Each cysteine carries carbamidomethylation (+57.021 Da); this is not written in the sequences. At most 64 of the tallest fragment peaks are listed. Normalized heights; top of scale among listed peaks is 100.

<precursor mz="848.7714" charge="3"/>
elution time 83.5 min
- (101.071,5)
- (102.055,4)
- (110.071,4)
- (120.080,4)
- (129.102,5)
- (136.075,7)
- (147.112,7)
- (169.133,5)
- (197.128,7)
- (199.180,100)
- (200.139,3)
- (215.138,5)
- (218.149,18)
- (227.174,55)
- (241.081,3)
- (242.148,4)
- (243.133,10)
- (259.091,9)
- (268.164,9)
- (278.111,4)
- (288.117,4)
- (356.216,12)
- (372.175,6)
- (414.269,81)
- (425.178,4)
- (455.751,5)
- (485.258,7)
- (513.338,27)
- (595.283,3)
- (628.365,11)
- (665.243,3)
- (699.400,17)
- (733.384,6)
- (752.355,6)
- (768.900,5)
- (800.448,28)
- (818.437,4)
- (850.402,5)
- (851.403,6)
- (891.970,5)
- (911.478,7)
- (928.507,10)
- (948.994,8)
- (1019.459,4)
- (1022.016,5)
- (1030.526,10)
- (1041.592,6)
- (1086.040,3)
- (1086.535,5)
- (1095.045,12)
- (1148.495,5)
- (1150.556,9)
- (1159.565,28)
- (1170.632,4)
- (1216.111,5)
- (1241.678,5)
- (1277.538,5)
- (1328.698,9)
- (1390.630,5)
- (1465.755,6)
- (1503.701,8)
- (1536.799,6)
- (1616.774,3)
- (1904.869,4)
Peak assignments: 147.112 [y1 +K], 218.149 [y2 +A], 414.269 [y4 +PV], 513.338 [y5 +V], 628.365 [y6 +D], 699.400 [y7 +A], 800.448 [y8 +T], 928.507 [y9 +Q], 1041.592 [y10 +L], 1170.632 [y11 +E], 1241.678 [y12 +A], 1328.698 [y13 +S], 1465.755 [y14 +H], 733.384 [y14^2], 1536.799 [y15 +A], 768.900 [y15^2], 818.437 [y16^2 +V], 891.970 [y17^2 +F], 948.994 [y18^2 +N], 1030.526 [y19^2 +Y], 1095.045 [y20^2 +E], 1159.565 [y21^2 +E], 1216.111 [y22^2 +L], 227.174 [b2 +LL], 356.216 [b3 +E], 485.258 [b4 +E], 1503.701 [b13], 752.355 [b13^2], 1616.774 [b14 +L], 129.102 [y1-H2O], 200.139 [y2-H2O], 911.478 [y9-NH3], 455.751 [y9-H2O^2], 1022.016 [y19-NH3^2], 1086.040 [y20-H2O^2], 1086.535 [y20-NH3^2], 1150.556 [y21-H2O^2], 199.180 [a2], 169.133 [int. VP-CO], 197.128 [int. VP], 215.138 [int. LE-CO], 241.081 [int. EE-H2O], 242.148 [int. LQ], 243.133 [int. LE], 259.091 [int. EE], 268.164 [int. PVA], 278.111 [int. YN], 288.117 [int. SAE], 372.175 [int. LEE], 425.178 [int. YNF], 101.071 [immonium Q], 102.055 [immonium E], 110.071 [immonium H], 120.080 [immonium F], 136.075 [immonium Y]
Rank 1: LLEEYNFVAHSAELQTADVPVAK
P(correct): 0.99
Chemical formula: C115H178N28O37
Error: +0.6 ppm
Explained intensity: 94%
Backbone bonds with an ion: 21 of 22
Observed mass: 2543.292 Da
Stretches of unproven order: P20-V21

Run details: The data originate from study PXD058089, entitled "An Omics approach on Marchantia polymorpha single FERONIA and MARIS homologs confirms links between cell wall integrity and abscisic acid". Organism: Marchantia polymorpha. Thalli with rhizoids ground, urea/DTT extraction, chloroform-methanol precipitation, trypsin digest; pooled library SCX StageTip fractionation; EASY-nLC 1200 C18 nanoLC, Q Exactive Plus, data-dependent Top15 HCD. Sample conditions: run type: fraction series; material: thallus with rhizoids; pooled conditions: Tak-1, Tak-2, Mpfer-1, Mpmri-1; extract: strong cation exchange fractionation; fraction: SCX fraction 8. Peptides were generated by digestion with trypsin. Run on Q Exactive Plus, fragmented with HCD.